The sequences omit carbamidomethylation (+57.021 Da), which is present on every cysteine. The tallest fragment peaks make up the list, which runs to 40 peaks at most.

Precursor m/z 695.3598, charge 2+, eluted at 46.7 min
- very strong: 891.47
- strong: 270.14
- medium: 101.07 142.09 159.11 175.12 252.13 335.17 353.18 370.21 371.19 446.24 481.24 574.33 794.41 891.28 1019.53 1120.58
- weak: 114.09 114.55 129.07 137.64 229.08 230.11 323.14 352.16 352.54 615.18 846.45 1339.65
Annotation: 101.07 imm. Q, 114.09 a1, 142.09 b1, 175.12 y1, 230.11 int. QT, 252.13 b2-H2O, 270.14 b2, 353.18 b3-H2O, 371.19 b3, 446.24 y8++, 481.24 b4-H2O, 574.33 y5, 794.41 y7, 891.47 y8, 1019.53 y9, 1120.58 y10
Match: (+27.99)-IQTQPGYANTLR
Assignment confidence: fairly confident
Modified residues: formylation on the N-terminus; Formula: C60H96N18O20; Calculated mass: 1388.7048 Da; Error: +0.2 ppm; Measured neutral mass: 1388.705 Da

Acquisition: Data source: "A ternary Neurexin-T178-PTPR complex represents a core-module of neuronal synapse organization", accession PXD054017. Organisms in this study: Mus musculus and Rattus norvegicus. The sample: genotype: T178B knockdown (shRNA); treatment: affinity purification with anti-PTPRS; method: Q Exactive HF-X, HCD top25. The protein sample was treated with trypsin for digestion.